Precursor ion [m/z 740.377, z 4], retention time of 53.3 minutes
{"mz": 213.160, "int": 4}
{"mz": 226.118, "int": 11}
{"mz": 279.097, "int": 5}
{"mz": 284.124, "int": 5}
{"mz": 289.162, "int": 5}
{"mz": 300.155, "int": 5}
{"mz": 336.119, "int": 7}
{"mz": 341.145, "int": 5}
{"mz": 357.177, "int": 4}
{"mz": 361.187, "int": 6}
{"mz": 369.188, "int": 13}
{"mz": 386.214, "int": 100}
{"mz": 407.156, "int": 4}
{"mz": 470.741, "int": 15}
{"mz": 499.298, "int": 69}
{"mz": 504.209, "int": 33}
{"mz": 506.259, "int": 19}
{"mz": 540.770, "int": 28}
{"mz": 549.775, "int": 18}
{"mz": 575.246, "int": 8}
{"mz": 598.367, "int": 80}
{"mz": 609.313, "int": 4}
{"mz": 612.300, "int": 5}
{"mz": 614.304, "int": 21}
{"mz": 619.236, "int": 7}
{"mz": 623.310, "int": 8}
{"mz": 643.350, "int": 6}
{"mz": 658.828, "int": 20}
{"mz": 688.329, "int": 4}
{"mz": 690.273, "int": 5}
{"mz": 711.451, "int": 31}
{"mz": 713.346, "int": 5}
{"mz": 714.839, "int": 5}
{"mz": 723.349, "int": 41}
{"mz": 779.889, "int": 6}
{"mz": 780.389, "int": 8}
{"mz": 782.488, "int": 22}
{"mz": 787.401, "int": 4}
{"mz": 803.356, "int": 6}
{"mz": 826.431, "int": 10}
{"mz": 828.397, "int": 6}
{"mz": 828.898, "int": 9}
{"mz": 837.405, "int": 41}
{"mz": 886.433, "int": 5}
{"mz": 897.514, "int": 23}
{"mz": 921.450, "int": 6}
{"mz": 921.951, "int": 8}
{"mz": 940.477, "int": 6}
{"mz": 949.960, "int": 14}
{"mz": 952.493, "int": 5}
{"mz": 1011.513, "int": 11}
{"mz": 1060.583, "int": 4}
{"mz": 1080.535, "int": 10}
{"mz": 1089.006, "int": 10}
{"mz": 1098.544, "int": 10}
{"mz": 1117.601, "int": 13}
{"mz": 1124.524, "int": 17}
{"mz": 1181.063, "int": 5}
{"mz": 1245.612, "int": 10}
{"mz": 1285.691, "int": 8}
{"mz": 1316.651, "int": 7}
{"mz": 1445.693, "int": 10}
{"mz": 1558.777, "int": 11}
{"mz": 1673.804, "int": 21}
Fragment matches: 289.16 (y3) | 386.21 (y4) | 499.30 (y5) | 598.37 (y6) | 711.45 (y7) | 782.49 (y8) | 897.51 (y9) | 1060.58 (y10) | 1117.60 (y11) | 1285.69 (y13) | 643.35 (y13++) | 612.30 (b5) | 713.35 (b6) | 357.18 (b6++) | 826.43 (b7) | 940.48 (b8) | 470.74 (b8++) | 1011.51 (b9) | 506.26 (b9++) | 1098.54 (b10) | 549.78 (b10++) | 1245.61 (b11) | 623.31 (b11++) | 1316.65 (b12) | 658.83 (b12++) | 1445.69 (b13) | 723.35 (b13++) | 1558.78 (b14) | 779.89 (b14++) | 1673.80 (b15) | 837.41 (b15++) | 921.45 (b17++) | 949.96 (b18++) | 1089.01 (b20++) | 1124.52 (b21++) | 1181.06 (b22++) | 369.19 (y4-NH3) | 1080.54 (b10-H2O) | 540.77 (b10-H2O++) | 614.30 (b11-H2O++) | 714.84 (b13-NH3++) | 828.40 (b15-H2O++) | 828.90 (b15-NH3++) | 213.16 (int(LV)) | 226.12 (int(PAG)) | 279.10 (int(YD)) | 284.12 (int(DPA)) | 300.16 (int(DAL)) | 336.12 (int(GYD)) | 341.15 (int(DPAG)) | 407.16 (int(AGYD)) | 504.21 (int(PAGYD)) | 575.25 (int(PAGYDA)) | 780.39 (b14++ 13C) | 921.95 (b17++ 13C)
ID: RGHNFTLNASFAEIDPAGYDALVIPGGR
Probability correct: 99%
Formula: C132H200N38O40
Organism: Cupriavidus necator
Precursor neutral mass: 2957.479 Da

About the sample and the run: The material is from Cupriavidus necator H16. Enzyme: trypsin. Spectra were acquired by HCD fragmentation; the instrument was Q Exactive HF.